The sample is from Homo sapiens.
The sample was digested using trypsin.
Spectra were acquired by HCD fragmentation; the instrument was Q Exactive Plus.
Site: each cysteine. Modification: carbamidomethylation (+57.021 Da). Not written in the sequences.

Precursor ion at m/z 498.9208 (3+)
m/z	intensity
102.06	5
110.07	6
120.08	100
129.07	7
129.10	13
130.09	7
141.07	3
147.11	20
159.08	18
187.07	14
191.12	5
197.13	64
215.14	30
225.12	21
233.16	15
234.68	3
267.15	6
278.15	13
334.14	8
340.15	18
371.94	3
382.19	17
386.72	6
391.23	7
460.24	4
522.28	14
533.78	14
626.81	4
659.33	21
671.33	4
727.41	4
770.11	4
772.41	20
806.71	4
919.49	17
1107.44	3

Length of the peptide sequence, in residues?
Its length is 12 residues.

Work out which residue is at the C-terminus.
Lysine, written K.

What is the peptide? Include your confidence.
* ELDAFFLHMLMK: 0.99

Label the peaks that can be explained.
a1 102.06, H immonium 110.07, F immonium 120.08, y1-18 129.10, y1-17 130.09, y1 147.11, internal DA-28 159.08, internal DA 187.07, a2 215.14, b2-18 225.12, y2 278.15, internal DAF 334.14, b3-18 340.15, internal LHM 382.19, y6^2 386.72, y3 391.23, y7^2 460.24, y4 522.28, y8^2 533.78, y10^2 626.81, y5 659.33, y6 772.41, y7 919.49

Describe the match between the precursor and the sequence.
Taking 498.9210 as the calculated m/z, the error equals -0.3 ppm.

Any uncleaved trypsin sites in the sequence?
Count: 0.

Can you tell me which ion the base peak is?
The peak at m/z 120.08 belongs to F immonium, i.e. the immonium ion of phenylalanine.

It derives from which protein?
Secretagogin (SCGN, O76038), residues 36 to 47.